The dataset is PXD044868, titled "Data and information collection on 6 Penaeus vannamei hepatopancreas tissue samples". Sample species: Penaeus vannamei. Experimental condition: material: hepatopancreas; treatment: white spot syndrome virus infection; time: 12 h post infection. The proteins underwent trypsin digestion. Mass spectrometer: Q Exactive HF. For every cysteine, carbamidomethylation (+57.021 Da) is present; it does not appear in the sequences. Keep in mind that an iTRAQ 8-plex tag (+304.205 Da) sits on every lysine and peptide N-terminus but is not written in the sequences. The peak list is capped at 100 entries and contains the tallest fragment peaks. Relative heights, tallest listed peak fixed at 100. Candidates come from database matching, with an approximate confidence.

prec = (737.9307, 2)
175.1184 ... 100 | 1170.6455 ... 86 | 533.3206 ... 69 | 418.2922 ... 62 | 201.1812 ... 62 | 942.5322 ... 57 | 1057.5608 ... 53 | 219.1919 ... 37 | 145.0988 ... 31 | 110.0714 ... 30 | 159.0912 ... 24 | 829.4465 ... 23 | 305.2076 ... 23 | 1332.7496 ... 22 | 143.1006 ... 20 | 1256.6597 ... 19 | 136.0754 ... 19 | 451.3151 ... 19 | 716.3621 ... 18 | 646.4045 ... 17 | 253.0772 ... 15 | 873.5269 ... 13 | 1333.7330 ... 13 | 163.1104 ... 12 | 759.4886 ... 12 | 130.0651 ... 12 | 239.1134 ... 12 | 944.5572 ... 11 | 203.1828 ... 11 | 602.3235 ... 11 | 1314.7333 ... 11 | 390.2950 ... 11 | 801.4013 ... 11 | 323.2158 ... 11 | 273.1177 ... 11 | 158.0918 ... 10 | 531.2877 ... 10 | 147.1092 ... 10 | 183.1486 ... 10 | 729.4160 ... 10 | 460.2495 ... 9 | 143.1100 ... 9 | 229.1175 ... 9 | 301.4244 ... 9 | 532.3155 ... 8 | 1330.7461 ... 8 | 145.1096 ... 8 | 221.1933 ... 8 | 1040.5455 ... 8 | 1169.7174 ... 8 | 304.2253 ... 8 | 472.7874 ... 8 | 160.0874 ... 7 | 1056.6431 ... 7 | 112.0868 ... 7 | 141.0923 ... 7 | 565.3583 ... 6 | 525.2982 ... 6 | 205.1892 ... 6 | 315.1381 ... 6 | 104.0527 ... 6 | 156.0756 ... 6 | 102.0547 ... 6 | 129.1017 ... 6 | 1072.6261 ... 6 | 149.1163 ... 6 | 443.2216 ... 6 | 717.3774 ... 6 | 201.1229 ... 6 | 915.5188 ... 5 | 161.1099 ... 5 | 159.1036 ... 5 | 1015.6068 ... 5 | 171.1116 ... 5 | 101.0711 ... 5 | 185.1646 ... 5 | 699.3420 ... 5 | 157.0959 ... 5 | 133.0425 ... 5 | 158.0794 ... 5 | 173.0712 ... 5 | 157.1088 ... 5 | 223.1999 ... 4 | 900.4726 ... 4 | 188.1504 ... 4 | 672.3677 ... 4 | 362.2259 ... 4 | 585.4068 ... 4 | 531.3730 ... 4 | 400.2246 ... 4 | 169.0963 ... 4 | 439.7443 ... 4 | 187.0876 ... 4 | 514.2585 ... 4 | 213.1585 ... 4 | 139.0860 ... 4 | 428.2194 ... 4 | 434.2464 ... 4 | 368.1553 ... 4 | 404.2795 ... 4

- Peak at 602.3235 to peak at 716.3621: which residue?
  Peak-to-peak difference 114.0386; matches asparagine (N), residue mass 114.0429.

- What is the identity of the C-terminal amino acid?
  That is arginine (R).

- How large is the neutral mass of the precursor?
  1473.847 Da; that is (m/z − 1.00728) times 2.

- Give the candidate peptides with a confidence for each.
  LDILNAAGLDR
Confidence: 99%
Not ruled out: -

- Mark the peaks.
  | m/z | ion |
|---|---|
| 175.1184 | y1 |
| 460.2495 | y4 |
| 531.2877 | y5 |
| 602.3235 | y6 |
| 716.3621 | y7 |
| 829.4465 | y8 |
| 942.5322 | y9 |
| 1057.5608 | y10 |
| 418.2922 | b1 |
| 533.3206 | b2 |
| 646.4045 | b3 |
| 759.4886 | b4 |
| 873.5269 | b5 |
| 944.5572 | b6 |
| 1015.6068 | b7 |
| 1072.6261 | b8 |
| 157.1088 | y1-H2O |
| 158.0918 | y1-NH3 |
| 273.1177 | y2-NH3 |
| 443.2216 | y4-NH3 |
| 514.2585 | y5-NH3 |
| 699.3420 | y7-NH3 |
| 390.2950 | a1 |
| 729.4160 | parent-NH3²⁺ |
| 112.0868 | immonium R-NH3 |